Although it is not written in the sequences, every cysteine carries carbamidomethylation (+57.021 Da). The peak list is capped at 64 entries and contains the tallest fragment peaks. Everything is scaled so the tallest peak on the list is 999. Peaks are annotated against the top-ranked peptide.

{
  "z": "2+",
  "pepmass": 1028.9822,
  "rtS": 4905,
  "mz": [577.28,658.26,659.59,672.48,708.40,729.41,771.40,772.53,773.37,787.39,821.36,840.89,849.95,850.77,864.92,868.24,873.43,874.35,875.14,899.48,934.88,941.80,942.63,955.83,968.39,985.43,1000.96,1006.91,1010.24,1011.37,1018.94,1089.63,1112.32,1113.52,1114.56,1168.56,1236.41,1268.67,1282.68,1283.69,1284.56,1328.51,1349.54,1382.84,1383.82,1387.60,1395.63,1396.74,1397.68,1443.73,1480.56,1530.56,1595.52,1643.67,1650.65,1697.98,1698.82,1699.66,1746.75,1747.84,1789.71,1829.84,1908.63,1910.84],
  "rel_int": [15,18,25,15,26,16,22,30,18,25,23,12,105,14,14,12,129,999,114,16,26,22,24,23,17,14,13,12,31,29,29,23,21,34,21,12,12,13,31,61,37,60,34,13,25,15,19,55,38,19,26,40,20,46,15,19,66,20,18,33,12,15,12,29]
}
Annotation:
708.40 y6
821.36 y7
968.39 y8
1089.63 b10
1328.51 y11
1349.54 b12
1480.56 b13
1530.56 y13
1643.67 y14
Candidate: KVADLSDCSLFIMDEADK, 90%
PTMs: only the fixed ones
Theoretical neutral mass: 2055.9493 Da
Error: +0.3 ppm
Share of listed intensity explained: 11%
Bond coverage: 7 of 17
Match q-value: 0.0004
Species: Saccharomyces cerevisiae
Neutral mass: 2055.950 Da
Residues whose order the peaks leave open: K1-D4, S6-D7, C8-L10, D14-K18

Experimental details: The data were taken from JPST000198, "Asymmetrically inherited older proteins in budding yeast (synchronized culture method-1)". The origin of the sample is Saccharomyces cerevisiae. The study looks for older proteins that are asymmetrically kept by budding yeast mother cells during division. Cells were synchronized in G1 with alpha-factor mating pheromone, then grown through one cycle while newly made proteins were labelled with a stable isotope amino acid. Mother and daughter cells were then separated and analysed in three datasets, each split into fractions. Conditions of this sample: material: daughter cells; treatment: alpha-factor synchronization; time: one cell cycle after G1 release; fraction: fraction 2. Cleavage enzyme: trypsin. Tandem mass spectra were obtained on LTQ Orbitrap. Fragment masses are of low resolution, good to about 0.5 m/z.